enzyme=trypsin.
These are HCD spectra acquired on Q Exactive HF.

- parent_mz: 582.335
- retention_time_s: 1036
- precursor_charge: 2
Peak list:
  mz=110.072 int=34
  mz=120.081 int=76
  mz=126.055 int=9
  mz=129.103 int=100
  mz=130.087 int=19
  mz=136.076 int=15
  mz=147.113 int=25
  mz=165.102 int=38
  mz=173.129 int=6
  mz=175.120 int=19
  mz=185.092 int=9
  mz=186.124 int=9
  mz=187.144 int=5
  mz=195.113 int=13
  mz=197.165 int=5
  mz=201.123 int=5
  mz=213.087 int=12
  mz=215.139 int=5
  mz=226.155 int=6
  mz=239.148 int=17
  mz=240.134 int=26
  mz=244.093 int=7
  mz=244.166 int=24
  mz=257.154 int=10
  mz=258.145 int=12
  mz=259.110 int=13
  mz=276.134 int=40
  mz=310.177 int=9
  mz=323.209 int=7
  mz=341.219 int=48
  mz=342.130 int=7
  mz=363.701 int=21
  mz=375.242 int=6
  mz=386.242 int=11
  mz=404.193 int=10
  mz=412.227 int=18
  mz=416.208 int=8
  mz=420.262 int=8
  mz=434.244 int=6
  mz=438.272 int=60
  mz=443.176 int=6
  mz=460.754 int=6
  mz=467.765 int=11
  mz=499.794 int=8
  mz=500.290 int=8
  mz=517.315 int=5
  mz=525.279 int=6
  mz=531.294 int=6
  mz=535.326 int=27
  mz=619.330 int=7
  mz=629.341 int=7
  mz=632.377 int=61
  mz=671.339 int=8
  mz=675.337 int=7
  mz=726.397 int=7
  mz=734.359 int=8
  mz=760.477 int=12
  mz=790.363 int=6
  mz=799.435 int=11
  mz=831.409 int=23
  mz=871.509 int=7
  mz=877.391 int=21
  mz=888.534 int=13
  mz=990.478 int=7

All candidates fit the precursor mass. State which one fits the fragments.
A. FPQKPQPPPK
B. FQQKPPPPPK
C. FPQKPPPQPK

FQQKPPPPPK, labeled B. In terms of matched b and y ions, the counts are 8 for A, 15 for B and 3 for C.

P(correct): 0.99
Fragment ions: Imm-F = 120.08, y1-18 = 129.10, y1-17 = 130.09, y1 = 147.11, int PP = 195.11, y2-18 = 226.16, y2 = 244.17, b2-17 = 259.11, b2 = 276.13, y3-18 = 323.21, y3 = 341.22, b6^2 = 363.70, b3 = 404.19, b7^2 = 412.23, y4-18 = 420.26, y4 = 438.27, b8^2 = 460.75, y9-17^2 = 500.29, y5 = 535.33, b5 = 629.34, y6 = 632.38, b6 = 726.40, y7 = 760.48, y8-17 = 871.51, y8 = 888.53